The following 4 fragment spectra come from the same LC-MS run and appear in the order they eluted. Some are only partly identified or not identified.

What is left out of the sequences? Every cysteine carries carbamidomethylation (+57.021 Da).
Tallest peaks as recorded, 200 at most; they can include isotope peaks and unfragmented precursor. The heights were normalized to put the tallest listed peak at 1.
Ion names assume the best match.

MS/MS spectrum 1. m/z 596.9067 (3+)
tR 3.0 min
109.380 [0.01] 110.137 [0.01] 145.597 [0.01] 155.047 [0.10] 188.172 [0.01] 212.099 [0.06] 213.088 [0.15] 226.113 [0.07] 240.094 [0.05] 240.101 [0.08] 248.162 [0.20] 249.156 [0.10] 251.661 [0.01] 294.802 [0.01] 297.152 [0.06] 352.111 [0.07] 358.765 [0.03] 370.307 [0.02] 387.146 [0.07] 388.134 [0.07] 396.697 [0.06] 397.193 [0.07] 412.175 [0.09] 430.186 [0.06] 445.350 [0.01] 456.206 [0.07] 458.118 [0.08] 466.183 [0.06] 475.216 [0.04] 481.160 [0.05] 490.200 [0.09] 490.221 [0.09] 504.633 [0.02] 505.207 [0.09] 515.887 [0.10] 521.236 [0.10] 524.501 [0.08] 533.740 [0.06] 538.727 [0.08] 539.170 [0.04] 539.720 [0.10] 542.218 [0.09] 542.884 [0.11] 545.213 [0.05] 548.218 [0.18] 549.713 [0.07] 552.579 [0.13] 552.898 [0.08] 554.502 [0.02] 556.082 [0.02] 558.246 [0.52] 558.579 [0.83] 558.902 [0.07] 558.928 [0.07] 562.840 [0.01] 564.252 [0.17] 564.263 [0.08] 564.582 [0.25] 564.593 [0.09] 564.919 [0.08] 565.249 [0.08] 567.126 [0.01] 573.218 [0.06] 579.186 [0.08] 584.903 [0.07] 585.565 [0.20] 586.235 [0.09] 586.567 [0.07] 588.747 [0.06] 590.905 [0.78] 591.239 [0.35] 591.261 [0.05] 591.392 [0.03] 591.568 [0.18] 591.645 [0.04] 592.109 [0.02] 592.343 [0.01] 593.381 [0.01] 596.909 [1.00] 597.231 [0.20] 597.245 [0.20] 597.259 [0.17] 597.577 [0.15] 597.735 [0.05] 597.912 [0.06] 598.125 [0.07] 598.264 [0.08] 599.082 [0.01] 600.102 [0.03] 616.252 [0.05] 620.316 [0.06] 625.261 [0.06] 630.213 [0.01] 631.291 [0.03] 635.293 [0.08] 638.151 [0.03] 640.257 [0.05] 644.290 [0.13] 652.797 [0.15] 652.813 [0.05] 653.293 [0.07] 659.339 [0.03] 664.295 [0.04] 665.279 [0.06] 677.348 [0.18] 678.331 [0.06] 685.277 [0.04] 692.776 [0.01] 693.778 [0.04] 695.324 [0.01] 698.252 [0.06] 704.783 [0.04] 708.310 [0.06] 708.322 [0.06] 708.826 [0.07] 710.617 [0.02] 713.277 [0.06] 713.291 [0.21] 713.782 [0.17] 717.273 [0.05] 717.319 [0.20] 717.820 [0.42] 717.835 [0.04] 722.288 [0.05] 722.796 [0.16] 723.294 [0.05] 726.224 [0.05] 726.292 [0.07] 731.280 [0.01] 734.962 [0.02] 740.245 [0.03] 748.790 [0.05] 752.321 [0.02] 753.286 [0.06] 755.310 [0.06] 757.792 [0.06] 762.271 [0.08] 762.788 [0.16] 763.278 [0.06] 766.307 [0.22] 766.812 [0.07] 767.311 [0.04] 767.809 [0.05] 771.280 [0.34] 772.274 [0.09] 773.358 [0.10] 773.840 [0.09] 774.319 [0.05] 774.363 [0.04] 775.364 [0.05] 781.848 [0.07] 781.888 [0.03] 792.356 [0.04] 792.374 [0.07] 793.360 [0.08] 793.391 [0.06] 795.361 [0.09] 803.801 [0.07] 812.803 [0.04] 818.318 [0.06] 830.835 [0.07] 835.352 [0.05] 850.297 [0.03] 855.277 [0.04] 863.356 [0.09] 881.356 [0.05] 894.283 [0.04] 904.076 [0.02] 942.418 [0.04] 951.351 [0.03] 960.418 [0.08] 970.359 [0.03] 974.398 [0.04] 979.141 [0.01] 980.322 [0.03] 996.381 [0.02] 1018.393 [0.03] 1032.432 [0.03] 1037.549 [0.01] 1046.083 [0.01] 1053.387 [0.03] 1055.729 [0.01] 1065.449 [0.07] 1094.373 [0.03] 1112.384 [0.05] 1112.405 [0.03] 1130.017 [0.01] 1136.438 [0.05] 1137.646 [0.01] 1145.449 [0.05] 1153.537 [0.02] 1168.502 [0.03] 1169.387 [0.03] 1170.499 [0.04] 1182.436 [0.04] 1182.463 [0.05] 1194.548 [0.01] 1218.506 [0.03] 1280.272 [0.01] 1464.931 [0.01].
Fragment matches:
m/z 248.162: y2 +TK
m/z 620.316: y5 +EKD
m/z 677.348: y6 +G
m/z 792.374: y7 +D
m/z 396.697: y7²⁺
m/z 1145.449: y10 +S[+79.9663]GE
m/z 573.218: y10²⁺
m/z 766.307: y13²⁺ +EEK
m/z 387.146: b3 +EQE
m/z 644.290: b5 +EK
m/z 1112.384: b9
m/z 1169.387: b10 +G
m/z 713.782: b12²⁺ +EK
m/z 771.280: b13²⁺ +D
m/z 659.339: y6-H2O
m/z 960.418: y9-H2O
m/z 652.797: y12-H3PO4²⁺
m/z 692.776: y12-H2O²⁺
m/z 717.319: y13-H3PO4²⁺
m/z 757.792: y13-NH3²⁺
m/z 240.101: b2-H2O
m/z 850.297: b7-H2O
m/z 980.322: b8-NH3
m/z 1094.373: b9-H2O
m/z 722.288: b13-H3PO4²⁺
m/z 762.271: b13-H2O²⁺
m/z 762.788: b13-NH3²⁺
m/z 812.803: b14-H2O²⁺
m/z 564.252: precursor-H3PO4³⁺
m/z 590.905: precursor-H2O³⁺
m/z 596.909: precursor³⁺
m/z 564.582: precursor-H3PO4³⁺ isotope
m/z 564.919: precursor-H3PO4³⁺ 2nd isotope
m/z 565.249: precursor-H3PO4³⁺ 3rd isotope
m/z 591.239: precursor-H2O³⁺ isotope
m/z 591.568: precursor-H2O³⁺ 2nd isotope
m/z 597.245: precursor³⁺ isotope
m/z 597.577: precursor³⁺ 2nd isotope
m/z 597.912: precursor³⁺ 3rd isotope
m/z 653.293: y12-H3PO4²⁺ isotope
m/z 766.812: y13²⁺ isotope
m/z 767.311: y13²⁺ 2nd isotope
m/z 767.809: y13²⁺ 3rd isotope
Putative peptide: EQEEKS[+79.9663]GEDGEKDTK
Chance of being right: 99%
Next best: n/a
Modified residues: phosphorylation on S6
Error: -6.5 ppm
Matched intensity: 38%
Bond coverage: 8 of 14
Taxon: Homo sapiens
Neutral mass: 1787.698 Da

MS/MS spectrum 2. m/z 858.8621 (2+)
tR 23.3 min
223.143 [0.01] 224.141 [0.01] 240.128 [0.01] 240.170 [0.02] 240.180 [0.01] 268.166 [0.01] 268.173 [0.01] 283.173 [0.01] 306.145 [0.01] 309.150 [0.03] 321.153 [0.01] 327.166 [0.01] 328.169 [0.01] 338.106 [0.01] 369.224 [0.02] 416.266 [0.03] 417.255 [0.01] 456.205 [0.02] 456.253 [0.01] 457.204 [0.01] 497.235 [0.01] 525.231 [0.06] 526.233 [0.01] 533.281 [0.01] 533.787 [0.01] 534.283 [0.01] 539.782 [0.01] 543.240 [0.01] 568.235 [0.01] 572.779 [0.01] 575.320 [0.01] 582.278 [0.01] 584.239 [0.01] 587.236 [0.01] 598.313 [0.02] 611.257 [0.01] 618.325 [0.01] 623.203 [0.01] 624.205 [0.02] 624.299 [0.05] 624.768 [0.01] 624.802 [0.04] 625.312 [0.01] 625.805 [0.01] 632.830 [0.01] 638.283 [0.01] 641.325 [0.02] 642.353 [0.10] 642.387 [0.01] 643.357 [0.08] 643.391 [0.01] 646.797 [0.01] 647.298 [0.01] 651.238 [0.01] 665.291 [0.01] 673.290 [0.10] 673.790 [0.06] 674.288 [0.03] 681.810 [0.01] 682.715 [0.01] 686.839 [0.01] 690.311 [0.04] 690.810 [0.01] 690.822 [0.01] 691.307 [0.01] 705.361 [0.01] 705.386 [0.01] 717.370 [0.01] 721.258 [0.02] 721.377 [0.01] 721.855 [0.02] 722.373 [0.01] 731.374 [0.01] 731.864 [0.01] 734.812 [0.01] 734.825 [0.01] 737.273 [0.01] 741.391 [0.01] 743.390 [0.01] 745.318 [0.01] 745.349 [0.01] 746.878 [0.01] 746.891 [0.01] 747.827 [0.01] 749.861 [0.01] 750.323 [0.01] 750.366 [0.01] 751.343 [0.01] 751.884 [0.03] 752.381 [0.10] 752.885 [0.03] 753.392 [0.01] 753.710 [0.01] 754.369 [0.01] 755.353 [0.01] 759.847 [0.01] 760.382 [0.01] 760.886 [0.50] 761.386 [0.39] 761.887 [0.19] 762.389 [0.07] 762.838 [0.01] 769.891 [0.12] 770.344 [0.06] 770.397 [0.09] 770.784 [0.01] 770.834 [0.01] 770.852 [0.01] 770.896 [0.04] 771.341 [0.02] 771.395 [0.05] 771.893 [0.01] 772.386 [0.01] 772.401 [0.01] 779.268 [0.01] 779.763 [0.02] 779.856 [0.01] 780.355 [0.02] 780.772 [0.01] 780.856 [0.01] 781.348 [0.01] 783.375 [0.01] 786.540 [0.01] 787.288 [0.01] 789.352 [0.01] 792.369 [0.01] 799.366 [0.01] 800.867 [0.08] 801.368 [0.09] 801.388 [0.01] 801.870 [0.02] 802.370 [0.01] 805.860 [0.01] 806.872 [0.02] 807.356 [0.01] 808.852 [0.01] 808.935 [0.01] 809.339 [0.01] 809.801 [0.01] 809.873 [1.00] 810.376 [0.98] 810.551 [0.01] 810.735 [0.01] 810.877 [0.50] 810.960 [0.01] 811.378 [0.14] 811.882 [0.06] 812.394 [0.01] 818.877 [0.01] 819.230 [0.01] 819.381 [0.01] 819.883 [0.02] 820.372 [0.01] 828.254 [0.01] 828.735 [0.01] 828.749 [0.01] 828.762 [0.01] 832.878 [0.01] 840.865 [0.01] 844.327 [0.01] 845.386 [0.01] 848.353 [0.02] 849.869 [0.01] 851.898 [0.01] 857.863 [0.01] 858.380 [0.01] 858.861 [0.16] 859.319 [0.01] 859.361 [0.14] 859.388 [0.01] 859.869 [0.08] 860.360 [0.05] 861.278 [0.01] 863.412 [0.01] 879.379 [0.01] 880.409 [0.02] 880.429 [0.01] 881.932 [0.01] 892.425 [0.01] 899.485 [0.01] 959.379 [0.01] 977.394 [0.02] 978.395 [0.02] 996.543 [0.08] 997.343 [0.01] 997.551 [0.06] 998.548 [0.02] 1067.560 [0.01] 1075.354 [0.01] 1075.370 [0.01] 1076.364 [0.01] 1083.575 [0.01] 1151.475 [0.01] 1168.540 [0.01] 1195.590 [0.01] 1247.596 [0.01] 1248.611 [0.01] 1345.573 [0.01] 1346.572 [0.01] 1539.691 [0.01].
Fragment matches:
m/z 416.266: y3 +QLR
m/z 642.353: y5 +PE
m/z 899.485: y7 +KE
m/z 996.543: y8 +P
m/z 582.278: y9²⁺ +S[+79.9663]
m/z 646.797: y10²⁺ +E
m/z 690.311: y11²⁺ +S
m/z 754.369: y12²⁺ +K
m/z 338.106: b2 +[+42.0106]-S[+79.9663]K
m/z 1075.370: b8
m/z 651.238: b10²⁺ +PE
m/z 533.281: y9-H3PO4²⁺
m/z 638.283: y10-NH3²⁺
m/z 641.325: y11-H3PO4²⁺
m/z 681.810: y11-NH3²⁺
m/z 705.361: y12-H3PO4²⁺
m/z 745.349: y12-H2O²⁺
m/z 327.166: b3-H3PO4
m/z 456.205: b4-H3PO4
m/z 623.203: b5-H3PO4
m/z 848.353: b7-H3PO4
m/z 977.394: b8-H3PO4
m/z 809.873: precursor-H3PO4²⁺
m/z 849.869: precursor-H2O²⁺
m/z 858.861: precursor²⁺
m/z 328.169: b3-H3PO4 isotope
m/z 533.787: y9-H3PO4²⁺ isotope
m/z 643.357: y5 isotope
m/z 647.298: y10²⁺ isotope
m/z 690.810: y11²⁺ isotope
m/z 810.376: precursor-H3PO4²⁺ isotope
m/z 810.877: precursor-H3PO4²⁺ 2nd isotope
m/z 811.378: precursor-H3PO4²⁺ 3rd isotope
m/z 859.361: precursor²⁺ isotope
m/z 859.869: precursor²⁺ 2nd isotope
m/z 997.551: y8 isotope
m/z 998.548: y8 2nd isotope
Putative peptide: [+42.0106]-S[+79.9663]KSES[+79.9663]PKEPEQLR
Chance of being right: 95%
Next best: n/a
Modified residues: acetylation on the N-terminus, phosphorylation on S1 and phosphorylation on S5
Error: -4.2 ppm
Matched intensity: 50%
Bond coverage: 8 of 12
Neutral mass: 1715.710 Da

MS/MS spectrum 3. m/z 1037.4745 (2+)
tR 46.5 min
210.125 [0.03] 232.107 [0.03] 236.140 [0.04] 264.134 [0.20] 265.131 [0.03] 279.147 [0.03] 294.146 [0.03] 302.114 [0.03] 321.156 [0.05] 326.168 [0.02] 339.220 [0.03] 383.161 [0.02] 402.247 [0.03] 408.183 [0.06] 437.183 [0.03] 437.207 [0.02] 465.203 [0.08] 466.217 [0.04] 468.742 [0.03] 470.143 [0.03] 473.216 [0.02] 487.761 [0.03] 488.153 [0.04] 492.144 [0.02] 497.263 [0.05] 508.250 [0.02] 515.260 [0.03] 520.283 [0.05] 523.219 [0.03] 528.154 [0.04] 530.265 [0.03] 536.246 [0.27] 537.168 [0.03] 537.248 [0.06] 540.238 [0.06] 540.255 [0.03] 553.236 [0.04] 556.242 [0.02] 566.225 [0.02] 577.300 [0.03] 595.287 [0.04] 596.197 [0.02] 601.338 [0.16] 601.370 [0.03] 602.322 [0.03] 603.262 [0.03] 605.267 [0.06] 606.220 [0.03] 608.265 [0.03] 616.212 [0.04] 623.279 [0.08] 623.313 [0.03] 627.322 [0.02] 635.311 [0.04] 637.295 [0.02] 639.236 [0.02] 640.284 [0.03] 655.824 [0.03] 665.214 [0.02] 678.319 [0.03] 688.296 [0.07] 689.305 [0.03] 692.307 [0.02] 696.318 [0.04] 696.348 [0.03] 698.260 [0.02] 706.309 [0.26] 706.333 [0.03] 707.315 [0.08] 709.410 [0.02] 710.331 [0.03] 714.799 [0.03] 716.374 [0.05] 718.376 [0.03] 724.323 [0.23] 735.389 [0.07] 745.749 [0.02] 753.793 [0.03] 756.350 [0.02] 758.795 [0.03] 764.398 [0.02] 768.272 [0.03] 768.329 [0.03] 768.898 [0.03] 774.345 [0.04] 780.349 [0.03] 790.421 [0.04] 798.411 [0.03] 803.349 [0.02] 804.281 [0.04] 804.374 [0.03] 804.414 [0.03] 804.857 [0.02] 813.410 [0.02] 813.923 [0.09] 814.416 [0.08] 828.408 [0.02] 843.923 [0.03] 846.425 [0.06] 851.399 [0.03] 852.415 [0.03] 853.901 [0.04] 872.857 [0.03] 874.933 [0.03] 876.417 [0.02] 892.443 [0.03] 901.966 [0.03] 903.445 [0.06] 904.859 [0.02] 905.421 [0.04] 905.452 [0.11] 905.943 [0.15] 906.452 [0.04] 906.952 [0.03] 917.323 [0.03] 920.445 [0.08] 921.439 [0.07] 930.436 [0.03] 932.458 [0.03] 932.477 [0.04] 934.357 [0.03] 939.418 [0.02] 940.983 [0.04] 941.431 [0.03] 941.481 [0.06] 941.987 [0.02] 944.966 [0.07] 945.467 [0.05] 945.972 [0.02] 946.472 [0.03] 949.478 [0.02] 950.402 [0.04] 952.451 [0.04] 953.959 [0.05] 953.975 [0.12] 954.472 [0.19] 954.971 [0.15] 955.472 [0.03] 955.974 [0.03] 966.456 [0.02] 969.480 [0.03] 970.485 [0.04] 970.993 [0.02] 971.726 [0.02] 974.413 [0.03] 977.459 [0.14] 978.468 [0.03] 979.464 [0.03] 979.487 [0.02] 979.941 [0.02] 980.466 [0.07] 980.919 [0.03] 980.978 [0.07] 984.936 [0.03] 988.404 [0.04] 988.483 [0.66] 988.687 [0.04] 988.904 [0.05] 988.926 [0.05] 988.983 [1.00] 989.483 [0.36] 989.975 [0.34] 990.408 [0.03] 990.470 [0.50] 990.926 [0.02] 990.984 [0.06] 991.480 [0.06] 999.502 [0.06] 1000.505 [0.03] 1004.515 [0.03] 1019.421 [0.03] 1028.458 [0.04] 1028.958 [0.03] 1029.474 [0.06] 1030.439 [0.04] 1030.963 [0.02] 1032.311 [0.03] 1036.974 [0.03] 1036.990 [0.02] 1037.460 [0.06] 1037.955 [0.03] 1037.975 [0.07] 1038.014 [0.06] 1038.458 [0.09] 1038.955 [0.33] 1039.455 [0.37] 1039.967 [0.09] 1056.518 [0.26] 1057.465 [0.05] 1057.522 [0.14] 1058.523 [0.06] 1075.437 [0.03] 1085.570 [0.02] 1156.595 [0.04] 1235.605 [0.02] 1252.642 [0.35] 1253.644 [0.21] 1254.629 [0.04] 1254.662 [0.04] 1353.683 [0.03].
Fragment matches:
m/z 402.247: y3 +VQR
m/z 601.338: y5 +QA
m/z 716.374: y6 +D
m/z 999.502: y8 +PW
m/z 1056.518: y9 +G
m/z 1252.642: y11 +PV
m/z 1353.683: y12 +T
m/z 828.408: y16²⁺
m/z 905.452: y18²⁺ +PG
m/z 953.975: y19²⁺ +P
m/z 1075.437: b12
m/z 1235.605: y11-NH3
m/z 944.966: y19-H2O²⁺
m/z 264.134: b3-H3PO4
m/z 321.156: b4-H3PO4
m/z 408.183: b5-H3PO4
m/z 488.153: b5-H2O
m/z 465.203: b6-H3PO4
m/z 536.246: b7-H3PO4
m/z 616.212: b7-H2O
m/z 623.279: b8-H3PO4
m/z 724.323: b9-H3PO4
m/z 804.281: b9-H2O
m/z 920.445: b11-H3PO4
m/z 977.459: b12-H3PO4
m/z 988.483: precursor-H3PO4²⁺
m/z 1028.458: precursor-H2O²⁺
m/z 537.248: b7-H3PO4 isotope
m/z 945.467: y19-H2O²⁺ isotope
m/z 945.972: y19-H2O²⁺ 2nd isotope
m/z 946.472: y19-H2O²⁺ 3rd isotope
m/z 954.472: y19²⁺ isotope
m/z 954.971: y19²⁺ 2nd isotope
m/z 955.472: y19²⁺ 3rd isotope
m/z 978.468: b12-H3PO4 isotope
m/z 979.464: b12-H3PO4 2nd isotope
m/z 1000.505: y8 isotope
m/z 1028.958: precursor-H2O²⁺ isotope
m/z 1057.522: y9 isotope
m/z 1058.523: y9 2nd isotope
m/z 1253.644: y11 isotope
Putative peptide: S[+79.9663]PPGSGASTPVGPWDQAVQR
Chance of being right: 99%
Next best: n/a
Modified residues: phosphorylation on S1
Error: +1.3 ppm
Matched intensity: 34%
Bond coverage: 10 of 19
Taxon: Homo sapiens
Neutral mass: 2072.934 Da

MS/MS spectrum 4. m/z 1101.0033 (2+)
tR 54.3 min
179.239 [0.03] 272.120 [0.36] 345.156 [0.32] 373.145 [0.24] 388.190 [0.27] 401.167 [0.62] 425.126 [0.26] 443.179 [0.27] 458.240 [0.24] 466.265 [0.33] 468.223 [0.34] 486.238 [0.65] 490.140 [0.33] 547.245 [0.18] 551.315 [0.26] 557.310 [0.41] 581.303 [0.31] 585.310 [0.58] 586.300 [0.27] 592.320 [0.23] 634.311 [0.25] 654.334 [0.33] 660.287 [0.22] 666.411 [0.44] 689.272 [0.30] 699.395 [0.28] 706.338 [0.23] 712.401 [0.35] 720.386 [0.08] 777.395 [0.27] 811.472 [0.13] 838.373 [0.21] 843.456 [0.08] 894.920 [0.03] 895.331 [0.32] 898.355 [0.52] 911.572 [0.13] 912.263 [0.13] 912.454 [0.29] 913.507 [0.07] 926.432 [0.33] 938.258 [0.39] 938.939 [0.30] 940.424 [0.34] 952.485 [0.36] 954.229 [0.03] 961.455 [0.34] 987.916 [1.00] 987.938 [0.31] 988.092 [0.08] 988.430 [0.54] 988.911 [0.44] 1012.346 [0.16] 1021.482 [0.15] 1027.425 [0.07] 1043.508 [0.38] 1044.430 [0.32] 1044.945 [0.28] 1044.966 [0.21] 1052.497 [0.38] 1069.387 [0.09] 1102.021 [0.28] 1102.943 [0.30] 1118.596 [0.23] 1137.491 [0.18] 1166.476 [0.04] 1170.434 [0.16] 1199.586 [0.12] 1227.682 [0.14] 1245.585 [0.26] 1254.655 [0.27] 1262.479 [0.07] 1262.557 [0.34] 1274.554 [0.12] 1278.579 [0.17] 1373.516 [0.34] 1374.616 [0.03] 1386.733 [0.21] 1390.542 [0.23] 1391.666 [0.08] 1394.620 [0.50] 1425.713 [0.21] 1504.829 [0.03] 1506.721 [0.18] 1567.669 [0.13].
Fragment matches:
m/z 706.338: y6
m/z 1021.482: y9 +DTV
m/z 1390.542: y12 +S[+79.9663]SD
m/z 987.916: y18²⁺
m/z 712.401: b7
m/z 811.472: b8 +V
m/z 1373.516: y12-NH3
m/z 938.939: y18-H3PO4²⁺
m/z 581.303: b6-H2O
Putative peptide: ILPGSMIVS[+79.9663]SDDTVDSTIDR
Chance of being right: 70%
Next best: ILPGSMIVSS[+79.9663]DDTVDSTIDR 20%
Localization is not certain.
Taxon: Homo sapiens
Neutral mass: 2199.992 Da

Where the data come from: This one is from Homo sapiens. Proteins were digested with trypsin. Instrument = autoflex.